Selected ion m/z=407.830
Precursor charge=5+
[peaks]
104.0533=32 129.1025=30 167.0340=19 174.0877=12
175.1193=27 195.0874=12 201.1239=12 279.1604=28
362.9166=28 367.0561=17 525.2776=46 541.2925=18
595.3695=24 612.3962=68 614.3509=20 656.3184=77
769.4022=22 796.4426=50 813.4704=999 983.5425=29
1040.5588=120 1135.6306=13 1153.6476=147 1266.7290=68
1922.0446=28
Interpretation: LDGRPVMIIGHQKGRETK (high, 90%)
Modifications: none; Formula: C87H151N29O25S; Calculated mass: 2034.1157 Da; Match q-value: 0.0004; Source protein: Acetyl-coenzyme A carboxylase carboxyl transferase subunit alpha (accA, P0ABD6); Location: 108-125; Species: Escherichia coli; Residues whose order the peaks leave open: D2-M7, H11-K18
Fragment annotation: M immonium at 104.0533, y1-H2O at 129.1025, a2 at 201.1239, b7 at 769.4022, y8 at 983.5425, y9 at 1040.5588, y10-H2O at 1135.6306, y10 at 1153.6476, y11 at 1266.7290, y17 at 1922.0446

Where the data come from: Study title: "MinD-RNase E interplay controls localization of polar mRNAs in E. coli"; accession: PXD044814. Sample: Escherichia coli. Experimental condition: strain: chi1488 (minicell-producing); material: minicells (cell poles); extract: anti-GFP pull-down of MS2-GFP-bound RNA, on-bead tryptic digest. The protease used was trypsin. The mass spectrometer was Q Exactive Plus. Fragments with a clear isotope pattern were recalculated as singly charged ions.